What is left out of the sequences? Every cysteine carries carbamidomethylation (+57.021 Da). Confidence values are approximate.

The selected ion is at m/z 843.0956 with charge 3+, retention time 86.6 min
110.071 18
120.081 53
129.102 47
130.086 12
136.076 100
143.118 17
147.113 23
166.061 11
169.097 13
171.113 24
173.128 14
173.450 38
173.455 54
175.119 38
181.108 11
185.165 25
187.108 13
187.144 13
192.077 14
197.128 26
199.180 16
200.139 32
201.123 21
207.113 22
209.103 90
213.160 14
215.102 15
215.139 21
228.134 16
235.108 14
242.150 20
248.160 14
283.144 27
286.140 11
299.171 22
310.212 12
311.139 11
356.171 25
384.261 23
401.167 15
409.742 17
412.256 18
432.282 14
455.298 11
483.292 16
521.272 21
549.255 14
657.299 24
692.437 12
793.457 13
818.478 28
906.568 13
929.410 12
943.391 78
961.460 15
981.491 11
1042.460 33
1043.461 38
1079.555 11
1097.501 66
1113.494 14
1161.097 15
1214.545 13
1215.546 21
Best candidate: GLAGIALTTDTSVLTAVGNDYGFDR (90%)
Modified residues: none
Elemental formula: C110H175N29O39
Monoisotopic mass: 2526.2602 Da
Error: +1.9 ppm
Share of listed intensity explained: 36%
Bonds covered: 11 of 24
Source protein: Phosphoheptose isomerase (gmhA, A0AA86APY8)
Species: Sulfurospirillum multivorans
Neutral mass: 2526.265 Da
Order not fixed by the main ion series: G1-L2, L7-L14, G18-D20, Y21-D24
Peak assignments: 120.081 = imm(F), 136.076 = imm(Y), 143.118 = a2, 171.113 = b2, 175.119 = y1, 228.134 = internal AVG, 242.150 = b3, 299.171 = b4, 384.261 = a5, 412.256 = b5, 455.298 = a6, 483.292 = b6, 657.299 = y5, 943.391 = y8, 1042.460 = y9, 1043.461 = y9 13C, 1113.494 = y10, 1214.545 = y11

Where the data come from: Species listed for the study: Sulfurospirillum multivorans and Sulfurospirillum cavolei NBRC 109482. Conditions of this sample: material: cells; extract: crude extract, short SDS gel cleanup. Cleavage enzyme: trypsin. Fragmentation: HCD; instrument: Orbitrap Fusion.